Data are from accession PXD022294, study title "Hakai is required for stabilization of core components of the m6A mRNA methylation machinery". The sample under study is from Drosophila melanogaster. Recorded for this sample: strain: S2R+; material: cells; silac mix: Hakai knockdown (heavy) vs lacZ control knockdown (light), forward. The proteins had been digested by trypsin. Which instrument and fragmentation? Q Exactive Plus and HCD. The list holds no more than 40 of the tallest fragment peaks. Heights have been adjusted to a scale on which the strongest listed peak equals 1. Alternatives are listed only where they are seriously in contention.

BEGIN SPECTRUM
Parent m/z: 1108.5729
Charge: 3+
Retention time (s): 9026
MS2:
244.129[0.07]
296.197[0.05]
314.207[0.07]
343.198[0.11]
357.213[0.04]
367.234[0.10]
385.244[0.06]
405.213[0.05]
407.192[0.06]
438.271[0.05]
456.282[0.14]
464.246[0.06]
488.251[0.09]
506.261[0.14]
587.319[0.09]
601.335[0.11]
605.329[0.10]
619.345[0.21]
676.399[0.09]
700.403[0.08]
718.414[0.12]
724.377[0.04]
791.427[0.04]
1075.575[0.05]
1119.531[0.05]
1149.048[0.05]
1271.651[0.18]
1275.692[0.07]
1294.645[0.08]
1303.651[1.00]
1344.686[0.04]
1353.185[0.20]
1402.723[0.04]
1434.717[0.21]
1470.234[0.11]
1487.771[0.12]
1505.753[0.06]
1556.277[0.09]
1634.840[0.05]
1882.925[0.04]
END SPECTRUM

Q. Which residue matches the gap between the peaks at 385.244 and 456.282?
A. The two peaks differ by 71.038; this matches alanine (A), residue mass 71.037.

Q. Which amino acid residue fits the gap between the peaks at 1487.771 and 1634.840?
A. The spacing comes out at 147.069. That corresponds to phenylalanine (F), residue mass 147.068.

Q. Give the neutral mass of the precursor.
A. 3322.697 Da = 3 × (m/z − 1.00728).

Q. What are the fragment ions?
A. 464.246: y4 | 676.399: y6 | 791.427: y7 | 1075.575: y10 | 1275.692: y12 | 1487.771: y14 | 1634.840: y15 | 1882.925: y17 | 1149.048: y20 2+ | 1303.651: y23 2+ | 1353.185: y24 2+ | 1434.717: y25 2+ | 1470.234: y26 2+ | 1505.753: y27 2+ | 1556.277: y28 2+ | 314.207: b3 | 385.244: b4 | 456.282: b5 | 619.345: b6 | 718.414: b7 | 1271.651: y23-CH4SO 2+ | 1294.645: y23-H2O 2+ | 1402.723: y25-CH4SO 2+ | 296.197: b3-H2O | 367.234: b4-H2O | 438.271: b5-H2O | 601.335: b6-H2O | 700.403: b7-H2O | 244.129: int(TAA) | 357.213: int(ITAA) | 405.213: int(AAYV) | 407.192: int(TAAY) | 587.319: int(PVINY) | 724.377: int(PVINYH)

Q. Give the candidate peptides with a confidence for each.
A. VITAAYVPVINYHTM(ox)FPDSINAVDLVTSTR
How sure: near certain